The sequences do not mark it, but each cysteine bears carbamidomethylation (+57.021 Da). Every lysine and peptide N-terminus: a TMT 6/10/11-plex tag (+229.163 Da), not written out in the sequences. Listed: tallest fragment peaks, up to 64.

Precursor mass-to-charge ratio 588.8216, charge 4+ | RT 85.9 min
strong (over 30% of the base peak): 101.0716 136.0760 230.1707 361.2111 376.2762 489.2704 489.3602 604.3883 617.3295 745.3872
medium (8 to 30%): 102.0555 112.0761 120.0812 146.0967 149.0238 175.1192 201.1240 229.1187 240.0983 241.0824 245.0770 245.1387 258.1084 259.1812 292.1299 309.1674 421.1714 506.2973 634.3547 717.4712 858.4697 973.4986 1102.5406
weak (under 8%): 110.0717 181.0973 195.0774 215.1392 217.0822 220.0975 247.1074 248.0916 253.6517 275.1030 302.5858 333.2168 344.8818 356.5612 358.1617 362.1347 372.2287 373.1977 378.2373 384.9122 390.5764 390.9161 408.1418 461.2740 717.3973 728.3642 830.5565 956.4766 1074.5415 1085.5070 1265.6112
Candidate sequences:
- MQQQLDEYQELLDIK [99%]
Modified residues: only the fixed ones | Chemical formula: C98[13C]8H172N22[15N]2O33S | Theoretical neutral mass: 2351.2448 Da | Matched intensity: 78% | Cleavages seen: 13 of 14 | From protein: Prelamin-A/C (Lmna, P48678) | Position in protein: 352-366 | Organism: Mus musculus
Peak identities: 376.28 y1, 489.36 y2, 604.39 y3, 717.47 y4, 830.56 y5, 361.21 b1, 489.27 b2, 617.33 b3, 745.39 b4, 858.47 b5, 973.50 b6, 1102.54 b7, 1265.61 b8, 728.36 b4-17, 956.48 b6-17, 1085.51 b7-17, 333.22 a1, 461.27 a2, 717.40 a4, 1074.54 a7, 201.12 LD-28 internal, 217.08 DE-28 internal, 229.12 LD internal, 240.10 QE-18 internal, 245.08 DE internal, 258.11 QE internal, 292.13 YQ internal, 358.16 LDE internal, 408.14 DEY internal, 421.17 EYQ internal, 101.07 imm(Q), 102.06 imm(E), 136.08 imm(Y), 230.17 intact tag

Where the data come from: Species of origin: Mus musculus. Conditions of this sample: material: skeletal muscle. The sample was digested using trypsin. Recorded on Q Exactive HF.